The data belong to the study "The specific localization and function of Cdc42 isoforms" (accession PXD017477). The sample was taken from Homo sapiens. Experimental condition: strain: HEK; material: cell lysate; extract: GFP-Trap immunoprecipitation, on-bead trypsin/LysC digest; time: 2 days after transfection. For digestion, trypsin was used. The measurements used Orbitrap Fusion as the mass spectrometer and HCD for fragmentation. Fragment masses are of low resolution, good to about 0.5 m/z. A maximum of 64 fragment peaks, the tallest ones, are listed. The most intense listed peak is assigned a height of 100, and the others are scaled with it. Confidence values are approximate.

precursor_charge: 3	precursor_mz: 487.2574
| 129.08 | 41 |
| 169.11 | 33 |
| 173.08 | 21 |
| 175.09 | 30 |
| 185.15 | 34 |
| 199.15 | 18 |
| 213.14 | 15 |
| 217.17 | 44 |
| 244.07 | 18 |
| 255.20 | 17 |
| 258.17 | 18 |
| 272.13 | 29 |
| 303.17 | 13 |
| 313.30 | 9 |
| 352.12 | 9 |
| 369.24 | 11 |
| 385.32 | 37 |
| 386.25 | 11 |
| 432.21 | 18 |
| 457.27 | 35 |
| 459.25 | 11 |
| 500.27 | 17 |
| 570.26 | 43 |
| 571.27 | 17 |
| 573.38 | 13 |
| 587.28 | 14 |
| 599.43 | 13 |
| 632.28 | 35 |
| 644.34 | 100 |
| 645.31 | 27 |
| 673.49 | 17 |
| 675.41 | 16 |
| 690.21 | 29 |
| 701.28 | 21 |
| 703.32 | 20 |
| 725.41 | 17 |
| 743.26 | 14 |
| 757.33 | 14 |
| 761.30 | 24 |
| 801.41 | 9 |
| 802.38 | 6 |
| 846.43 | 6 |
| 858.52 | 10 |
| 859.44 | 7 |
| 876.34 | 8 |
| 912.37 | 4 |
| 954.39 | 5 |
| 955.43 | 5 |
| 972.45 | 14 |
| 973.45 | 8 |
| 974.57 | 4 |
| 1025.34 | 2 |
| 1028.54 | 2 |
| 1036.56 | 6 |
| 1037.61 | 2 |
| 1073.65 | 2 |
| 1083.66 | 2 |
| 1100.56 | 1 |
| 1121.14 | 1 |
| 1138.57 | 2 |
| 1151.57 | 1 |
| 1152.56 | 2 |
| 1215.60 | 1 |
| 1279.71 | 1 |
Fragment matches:
175.09 y1
217.17 a2
255.20 y2-NH3
272.13 y2
352.12 b6++
385.32 y3
386.25 y3 M+1
500.27 y4
570.26 y5-NH3
571.27 y5-NH3 M+1
587.28 y5
599.43 y11-H2O++
644.34 y6
645.31 y6 M+1
703.32 b6
757.33 y7
858.52 y8
859.44 y8 M+1
955.43 y9-NH3
972.45 y9
973.45 y9 M+1
1100.56 y10
1215.60 y11
Best hit: IMDKNTLGSDLPR
Probability correct: 99%
Lower-ranked matches: none
Mods: none | Monoisotopic mass: 1458.7501 Da | Intensity explained: 47% | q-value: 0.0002 | From protein: Maternal embryonic leucine zipper kinase (MELK, Q14680) | Position in protein: 41-53 | Species: Homo sapiens | Order not fixed by the main ion series: I1-M2